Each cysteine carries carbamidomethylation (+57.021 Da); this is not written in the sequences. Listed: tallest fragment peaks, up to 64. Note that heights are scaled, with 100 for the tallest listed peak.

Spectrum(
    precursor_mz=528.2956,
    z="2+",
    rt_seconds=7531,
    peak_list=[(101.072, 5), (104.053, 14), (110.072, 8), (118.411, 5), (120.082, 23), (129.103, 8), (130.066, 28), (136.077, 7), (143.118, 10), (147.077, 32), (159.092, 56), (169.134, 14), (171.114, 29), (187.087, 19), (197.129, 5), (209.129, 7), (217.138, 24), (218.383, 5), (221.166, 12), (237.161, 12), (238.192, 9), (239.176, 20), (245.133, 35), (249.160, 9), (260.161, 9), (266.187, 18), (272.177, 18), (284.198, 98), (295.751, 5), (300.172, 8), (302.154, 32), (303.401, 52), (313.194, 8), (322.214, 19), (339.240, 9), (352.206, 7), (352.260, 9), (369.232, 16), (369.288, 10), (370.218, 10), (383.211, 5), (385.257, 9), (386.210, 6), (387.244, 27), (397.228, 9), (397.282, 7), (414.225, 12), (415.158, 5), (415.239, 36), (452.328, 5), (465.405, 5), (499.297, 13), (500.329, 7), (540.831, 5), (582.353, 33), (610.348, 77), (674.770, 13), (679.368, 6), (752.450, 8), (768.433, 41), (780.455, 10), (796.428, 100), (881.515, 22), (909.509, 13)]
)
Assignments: y2 = 147.077, immonium W = 159.092, y3 = 260.161, internal WPV = 383.211, b3 = 414.225, a5 = 582.353, b5 = 610.348, a6 = 768.433, b6 = 796.428, a7 = 881.515, b7 = 909.509
Candidate sequences:
1) RAWPVWLGA | good
Modified residues: none; Elemental formula: C52H74N14O10; Calculated mass: 1054.5712 Da; Bond coverage: 4 of 8; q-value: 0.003; Residues whose order the peaks leave open: R1-W3, P4-V5, G8-A9

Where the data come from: Sampled organism(s): Drosophila melanogaster. The digest was prepared with trypsin. The experiment used HCD for fragmentation.